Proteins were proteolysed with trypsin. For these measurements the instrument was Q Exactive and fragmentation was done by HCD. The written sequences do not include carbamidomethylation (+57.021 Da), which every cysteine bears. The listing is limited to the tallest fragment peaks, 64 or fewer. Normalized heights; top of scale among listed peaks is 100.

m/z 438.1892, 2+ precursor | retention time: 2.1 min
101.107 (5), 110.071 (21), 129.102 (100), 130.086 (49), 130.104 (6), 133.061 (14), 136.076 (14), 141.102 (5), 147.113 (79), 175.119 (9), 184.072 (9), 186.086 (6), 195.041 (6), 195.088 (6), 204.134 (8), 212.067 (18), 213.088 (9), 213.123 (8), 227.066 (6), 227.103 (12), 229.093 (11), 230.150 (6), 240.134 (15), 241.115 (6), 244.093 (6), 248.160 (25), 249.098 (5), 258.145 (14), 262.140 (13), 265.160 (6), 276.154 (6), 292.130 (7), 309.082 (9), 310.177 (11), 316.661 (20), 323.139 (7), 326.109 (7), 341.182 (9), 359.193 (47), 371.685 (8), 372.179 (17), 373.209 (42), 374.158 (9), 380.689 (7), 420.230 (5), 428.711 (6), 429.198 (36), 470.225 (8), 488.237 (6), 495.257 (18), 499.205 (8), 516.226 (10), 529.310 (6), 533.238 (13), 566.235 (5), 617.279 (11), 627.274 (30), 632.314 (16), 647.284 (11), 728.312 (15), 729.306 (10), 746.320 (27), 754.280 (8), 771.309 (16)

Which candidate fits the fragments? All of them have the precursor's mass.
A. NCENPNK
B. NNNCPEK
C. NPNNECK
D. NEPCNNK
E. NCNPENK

Answer: B

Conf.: very strong
What each peak is: imm K = 101.107, y1-H2O+ = 129.102, y1-NH3+ = 130.086, y1-H2O+ 13C = 130.104, y1+ = 147.113, b2-NH3+ = 212.067, b2+ = 229.093, y2-H2O+ = 258.145, y2+ = 276.154, b3-NH3+ = 326.109, y3+ = 373.209, y4+ = 533.238, y5+ = 647.284
Probably co-isolated: KEEEPDK [z=2] - y2+ = 262.140, y3+ = 359.193, y4+ = 488.237, b4+ = 516.226, y5+ = 617.279, b6+ = 728.312, y6+ = 746.320